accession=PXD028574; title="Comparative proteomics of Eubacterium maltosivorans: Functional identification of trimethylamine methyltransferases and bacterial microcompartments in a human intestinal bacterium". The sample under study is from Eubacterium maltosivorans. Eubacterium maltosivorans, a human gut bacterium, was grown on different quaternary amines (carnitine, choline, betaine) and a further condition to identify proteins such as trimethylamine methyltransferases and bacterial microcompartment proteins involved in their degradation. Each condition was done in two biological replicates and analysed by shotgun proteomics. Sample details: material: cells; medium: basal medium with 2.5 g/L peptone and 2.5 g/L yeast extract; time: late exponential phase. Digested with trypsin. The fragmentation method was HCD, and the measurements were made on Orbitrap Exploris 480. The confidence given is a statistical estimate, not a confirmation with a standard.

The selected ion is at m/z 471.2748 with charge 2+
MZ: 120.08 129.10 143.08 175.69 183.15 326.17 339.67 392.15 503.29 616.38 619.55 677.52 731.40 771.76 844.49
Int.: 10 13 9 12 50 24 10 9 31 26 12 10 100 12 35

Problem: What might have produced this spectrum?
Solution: PIDLSAVAR (high)

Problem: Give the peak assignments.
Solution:
183.15	a2
326.17	b3
503.29	y5
616.38	y6
731.40	y7
844.49	y8

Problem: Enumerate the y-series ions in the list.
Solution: y5, y6, y7 and y8.

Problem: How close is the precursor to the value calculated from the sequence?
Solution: Calculated m/z: 471.2744; error: +0.9 ppm.

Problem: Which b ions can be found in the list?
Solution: b3.